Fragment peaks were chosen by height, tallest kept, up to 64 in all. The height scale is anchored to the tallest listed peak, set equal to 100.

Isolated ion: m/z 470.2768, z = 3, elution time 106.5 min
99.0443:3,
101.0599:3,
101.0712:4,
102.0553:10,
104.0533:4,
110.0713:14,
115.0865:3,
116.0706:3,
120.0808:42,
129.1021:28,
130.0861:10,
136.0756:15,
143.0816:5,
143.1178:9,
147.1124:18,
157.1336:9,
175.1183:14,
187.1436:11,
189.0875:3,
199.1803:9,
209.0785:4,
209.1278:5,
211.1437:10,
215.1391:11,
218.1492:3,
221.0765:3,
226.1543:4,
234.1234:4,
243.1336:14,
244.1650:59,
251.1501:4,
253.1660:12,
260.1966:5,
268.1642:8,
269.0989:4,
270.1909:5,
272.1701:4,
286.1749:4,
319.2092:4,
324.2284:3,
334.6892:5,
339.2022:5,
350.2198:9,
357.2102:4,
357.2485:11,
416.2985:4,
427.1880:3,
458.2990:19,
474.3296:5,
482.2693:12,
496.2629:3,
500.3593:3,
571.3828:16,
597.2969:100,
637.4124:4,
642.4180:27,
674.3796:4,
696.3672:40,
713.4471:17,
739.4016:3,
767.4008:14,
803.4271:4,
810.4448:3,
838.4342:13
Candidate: LRPDDVAALTLPK, near certain, 99%
Modifications: none
Molecular formula: C63H109N17O19
Monoisotopic mass: 1407.8086 Da
Precursor mass error: +0.0 ppm
Cleavages seen: 10 of 12
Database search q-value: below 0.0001
From protein: Uncharacterized membrane protein YGL140C (YGL140C, P53120)
Position in protein: 322-334
Protein's organism: Saccharomyces cerevisiae
Measured neutral mass: 1407.809 Da
Order not shown by the fragments: L1-R2, P3-D4
Peak assignments: int(AA-CO) at 115.0865, y1-H2O at 129.1021, y1-NH3 at 130.0861, int(AA) at 143.0816, y1 at 147.1124, b3-H2O++ at 175.1183, int(LT-CO) at 187.1436, int(LP) at 211.1437, int(LT) at 215.1391, y2-H2O at 226.1543, y2 at 244.1650, b2-NH3 at 253.1660, int(ALT-H2O) at 268.1642, b2 at 270.1909, int(ALT) at 286.1749, b3-NH3 at 350.2198, int(AALT) at 357.2102, y3 at 357.2485, y4 at 458.2990, b4 at 482.2693, y5 at 571.3828, b5 at 597.2969, y6 at 642.4180, b6 at 696.3672, y7 at 713.4471, b7 at 767.4008, a8 at 810.4448, b8 at 838.4342

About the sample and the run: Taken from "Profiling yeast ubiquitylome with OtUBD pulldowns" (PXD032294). The biological source of the sample is Saccharomyces cerevisiae. Sample details: material: whole cell lysate, affinity pulldown eluate; medium: YPD; time: mid-exponential phase. Digestion protease: trypsin. Measured on Q Exactive.